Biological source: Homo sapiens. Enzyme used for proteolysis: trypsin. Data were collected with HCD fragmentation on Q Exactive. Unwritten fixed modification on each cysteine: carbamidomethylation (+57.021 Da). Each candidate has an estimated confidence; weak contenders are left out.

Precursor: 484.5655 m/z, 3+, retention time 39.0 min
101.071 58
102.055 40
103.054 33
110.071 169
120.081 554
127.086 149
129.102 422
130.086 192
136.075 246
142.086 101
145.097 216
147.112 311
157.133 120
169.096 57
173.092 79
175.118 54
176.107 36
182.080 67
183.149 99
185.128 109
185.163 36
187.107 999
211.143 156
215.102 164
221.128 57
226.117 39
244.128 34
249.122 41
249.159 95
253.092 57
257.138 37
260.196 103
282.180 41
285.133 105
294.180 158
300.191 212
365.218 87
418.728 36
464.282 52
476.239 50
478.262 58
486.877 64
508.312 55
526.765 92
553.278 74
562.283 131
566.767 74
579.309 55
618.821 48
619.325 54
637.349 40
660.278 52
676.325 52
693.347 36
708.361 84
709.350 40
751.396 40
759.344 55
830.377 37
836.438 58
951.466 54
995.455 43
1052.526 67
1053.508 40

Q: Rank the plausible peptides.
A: TAFHDNEETFLK, 0.99

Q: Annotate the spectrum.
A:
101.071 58 ?
102.055 40 E immonium
103.054 33 ?
110.071 169 H immonium
120.081 554 F immonium
127.086 149 ?
129.102 422 y1-18
130.086 192 y1-17
136.075 246 ?
142.086 101 ?
145.097 216 a2
147.112 311 y1
157.133 120 ?
169.096 57 ?
173.092 79 b2
175.118 54 ?
176.107 36 ?
182.080 67 ?
183.149 99 ?
185.128 109 ?
185.163 36 ?
187.107 999 ?
211.143 156 ?
215.102 164 ?
221.128 57 ?
226.117 39 ?
244.128 34 ?
249.122 41 ?
249.159 95 ?
253.092 57 ?
257.138 37 ?
260.196 103 y2
282.180 41 ?
285.133 105 ?
294.180 158 ?
300.191 212 ?
365.218 87 ?
418.728 36 ?
464.282 52 ?
476.239 50 ?
478.262 58 ?
486.877 64 ?
508.312 55 y4
526.765 92 ?
553.278 74 ?
562.283 131 ?
566.767 74 y9^2
579.309 55 ?
618.821 48 ?
619.325 54 ?
637.349 40 y5
660.278 52 ?
676.325 52 ?
693.347 36 ?
708.361 84 ?
709.350 40 ?
751.396 40 ?
759.344 55 ?
830.377 37 ?
836.438 58 ?
951.466 54 ?
995.455 43 y8
1052.526 67 ?
1053.508 40 ?